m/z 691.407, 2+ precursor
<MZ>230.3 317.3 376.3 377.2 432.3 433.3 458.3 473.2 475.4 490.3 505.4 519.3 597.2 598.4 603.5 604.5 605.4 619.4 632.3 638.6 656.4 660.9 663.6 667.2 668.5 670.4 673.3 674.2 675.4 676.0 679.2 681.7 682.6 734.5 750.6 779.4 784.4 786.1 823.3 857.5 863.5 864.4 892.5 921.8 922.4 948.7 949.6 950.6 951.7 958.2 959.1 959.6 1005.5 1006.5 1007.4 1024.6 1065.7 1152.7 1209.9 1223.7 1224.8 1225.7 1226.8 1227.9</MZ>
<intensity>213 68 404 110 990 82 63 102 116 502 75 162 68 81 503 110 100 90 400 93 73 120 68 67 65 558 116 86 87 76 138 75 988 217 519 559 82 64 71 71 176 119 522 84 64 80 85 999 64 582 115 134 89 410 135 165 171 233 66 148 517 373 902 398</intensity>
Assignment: [+229.1629]-SDSLFINK[+229.1629] - firm
Modifications: a TMT 6/10/11-plex tag on the N-terminus and a TMT 6/10/11-plex tag on K8 | Elemental formula: C57[13C]8H106N12[15N]2O18 | Cleavages seen: 7 of 7 | Measured neutral mass: 1380.799 Da | Order taken from the database: none
Peak assignments:
  950.6 y6
  432.3 b2
  682.6 precursor-H2O^2
  779.4 b5
  892.5 b6
  750.6 y4
  603.5 y3
  490.3 y2
  1006.5 b7
  376.3 y1
  632.3 b4
  863.5 y5
  1065.7 y7
  519.3 b3
  1007.4 b7 iso1
  864.4 y5 iso1
  604.5 y3 iso1
  377.2 y1 iso1
  473.2 y2-NH3
  433.3 b2 iso1
  317.3 b1
  951.7 y6 iso1

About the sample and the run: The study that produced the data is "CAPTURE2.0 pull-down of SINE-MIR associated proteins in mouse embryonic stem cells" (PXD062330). The sample derives from Mus musculus. Recorded for this sample: strain: embryonic stem cells; material: cells; extract: CAPTURE2.0 biotin pull-down (biotinylated dCas9 with MIR-targeting sgRNAs). The protein sample was treated with trypsin for digestion. For these measurements the instrument was Orbitrap Eclipse and fragmentation was done by CID. MS2 resolution: low (0.5 m/z tolerance).